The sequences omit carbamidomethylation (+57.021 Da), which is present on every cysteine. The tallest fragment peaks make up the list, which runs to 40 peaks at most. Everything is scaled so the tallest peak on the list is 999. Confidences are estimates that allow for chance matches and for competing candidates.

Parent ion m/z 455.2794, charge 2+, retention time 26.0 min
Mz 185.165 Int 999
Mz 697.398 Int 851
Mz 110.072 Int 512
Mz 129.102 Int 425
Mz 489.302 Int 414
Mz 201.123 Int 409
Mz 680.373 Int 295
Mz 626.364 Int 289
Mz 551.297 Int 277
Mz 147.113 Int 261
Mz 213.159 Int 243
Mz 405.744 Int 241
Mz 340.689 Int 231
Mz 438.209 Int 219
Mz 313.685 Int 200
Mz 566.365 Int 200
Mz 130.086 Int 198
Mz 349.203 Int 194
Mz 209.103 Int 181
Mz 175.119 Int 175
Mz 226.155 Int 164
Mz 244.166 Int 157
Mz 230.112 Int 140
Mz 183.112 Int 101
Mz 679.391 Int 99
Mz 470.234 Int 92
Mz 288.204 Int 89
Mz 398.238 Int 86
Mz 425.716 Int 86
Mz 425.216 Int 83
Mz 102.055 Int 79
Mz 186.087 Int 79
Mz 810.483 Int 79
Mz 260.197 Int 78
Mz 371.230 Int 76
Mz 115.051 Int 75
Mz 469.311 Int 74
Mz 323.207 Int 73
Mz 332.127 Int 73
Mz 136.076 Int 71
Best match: IVAHTQLK
How sure: 0.85
Other contenders: VIAHTQLK (confidence 0.05)
Modified residues: none; Matched intensity: 68%; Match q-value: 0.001; Observed mass: 908.544 Da; Order not fixed by the main ion series: I1-V2, T5-Q6
Annotated peaks for the first candidate:
110.072 imm. H
129.102 y1-H2O
130.086 y1-NH3
147.113 y1
185.165 a2
209.103 int(AH)
213.159 b2
230.112 int(TQ)
260.197 y2
313.685 y5++
340.689 y6-NH3++
349.203 y6++
371.230 y3-NH3
438.209 int(AHTQ)
489.302 y4
626.364 y5
679.391 y6-H2O
680.373 y6-NH3
697.398 y6

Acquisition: Digestion enzyme: trypsin. Data acquired on Q Exactive.